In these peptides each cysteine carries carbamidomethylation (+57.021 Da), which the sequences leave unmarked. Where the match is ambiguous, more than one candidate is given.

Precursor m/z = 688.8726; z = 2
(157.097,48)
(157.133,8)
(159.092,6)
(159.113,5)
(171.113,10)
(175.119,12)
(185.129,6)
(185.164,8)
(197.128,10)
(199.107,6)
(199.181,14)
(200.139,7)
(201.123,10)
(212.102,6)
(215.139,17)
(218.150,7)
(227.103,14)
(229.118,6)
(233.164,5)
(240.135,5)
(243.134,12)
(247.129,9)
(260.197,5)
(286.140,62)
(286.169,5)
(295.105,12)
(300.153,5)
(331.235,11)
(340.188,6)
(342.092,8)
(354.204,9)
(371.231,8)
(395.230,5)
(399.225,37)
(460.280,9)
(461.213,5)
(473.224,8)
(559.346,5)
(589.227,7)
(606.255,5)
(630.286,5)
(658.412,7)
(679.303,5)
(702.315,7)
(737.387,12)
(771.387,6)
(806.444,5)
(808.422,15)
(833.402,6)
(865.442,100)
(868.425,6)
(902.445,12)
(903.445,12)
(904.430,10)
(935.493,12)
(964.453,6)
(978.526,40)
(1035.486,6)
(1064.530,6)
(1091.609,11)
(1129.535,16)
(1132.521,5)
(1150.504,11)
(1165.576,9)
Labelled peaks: 157.097 b2, 157.133 internal AI-CO, 171.113 internal IG, 185.129 internal AI, 201.123 internal VE-CO, 215.139 internal EL-CO, 229.118 internal VE, 243.134 internal EL, 260.197 y2, 286.140 b3, 331.235 y3, 371.231 a4, 399.225 b4, 460.280 y4, 737.387 y6, 808.422 y7, 865.442 y8, 978.526 y9, 1091.609 y10
Proposed sequence: GVELIGANYEAIK 99%
Formula: C62H101N15O20
Calculated mass: 1375.7347 Da
Precursor error: -3.0 ppm
Backbone bonds with an ion: 9 of 12
Organism: Aquifex aeolicus
Precursor neutral mass: 1375.731 Da
Residues whose order the peaks leave open: G1-V2, N8-Y9, I12-K13

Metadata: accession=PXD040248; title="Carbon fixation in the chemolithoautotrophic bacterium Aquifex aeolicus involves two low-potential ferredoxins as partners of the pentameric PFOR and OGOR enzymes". The biological material was derived from Aquifex aeolicus. Experimental condition: strain: VF5; material: cells; medium: SME mineral medium with thiosulfate under H2/CO2; time: late exponential phase; extract: total protein extract (5% SDS), S-Trap digestion. The peptides come from proteins digested with trypsin. Mass spectrometer: Q Exactive. Fragmentation method: HCD.